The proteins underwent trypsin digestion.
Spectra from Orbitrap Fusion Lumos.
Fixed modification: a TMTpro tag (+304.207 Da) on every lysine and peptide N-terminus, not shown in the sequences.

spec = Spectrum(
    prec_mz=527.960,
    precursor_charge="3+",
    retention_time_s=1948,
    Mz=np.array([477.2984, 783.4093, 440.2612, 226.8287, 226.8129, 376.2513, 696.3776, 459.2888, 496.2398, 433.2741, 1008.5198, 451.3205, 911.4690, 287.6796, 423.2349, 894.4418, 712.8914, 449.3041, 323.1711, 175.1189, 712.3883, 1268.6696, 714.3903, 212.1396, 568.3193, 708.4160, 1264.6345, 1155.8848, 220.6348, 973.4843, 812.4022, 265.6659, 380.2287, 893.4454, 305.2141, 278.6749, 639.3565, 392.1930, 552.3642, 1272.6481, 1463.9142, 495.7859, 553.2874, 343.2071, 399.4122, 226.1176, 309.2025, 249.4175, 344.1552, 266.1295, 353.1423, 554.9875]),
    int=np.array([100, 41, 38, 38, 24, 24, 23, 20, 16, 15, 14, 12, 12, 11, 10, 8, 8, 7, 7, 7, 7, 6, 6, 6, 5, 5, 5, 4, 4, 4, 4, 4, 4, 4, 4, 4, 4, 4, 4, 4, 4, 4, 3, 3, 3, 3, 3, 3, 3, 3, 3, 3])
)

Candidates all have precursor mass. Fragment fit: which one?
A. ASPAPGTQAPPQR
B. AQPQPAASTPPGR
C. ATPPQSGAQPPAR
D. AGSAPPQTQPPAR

The answer is C, ATPPQSGAQPPAR. Per candidate, the matched b and y ions number 4 for A, 2 for B, 13 for C and 7 for D.

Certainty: 99%
Interpreted peaks: 175.1189 y1+; 220.6348 y4++; 226.1176 internal PQ; 305.2141 whole tag; 323.1711 internal PPQ; 343.2071 y3+; 344.1552 internal QSGA; 376.2513 b1+; 423.2349 y4-NH3+; 440.2612 y4+; 449.3041 a2+; 459.2888 b2-H2O+; 477.2984 b2+; 553.2874 y11++; 568.3193 y5+; 639.3565 y6+; 696.3776 y7+; 783.4093 y8+; 894.4418 y9-NH3+; 911.4690 y9+; 1008.5198 y10+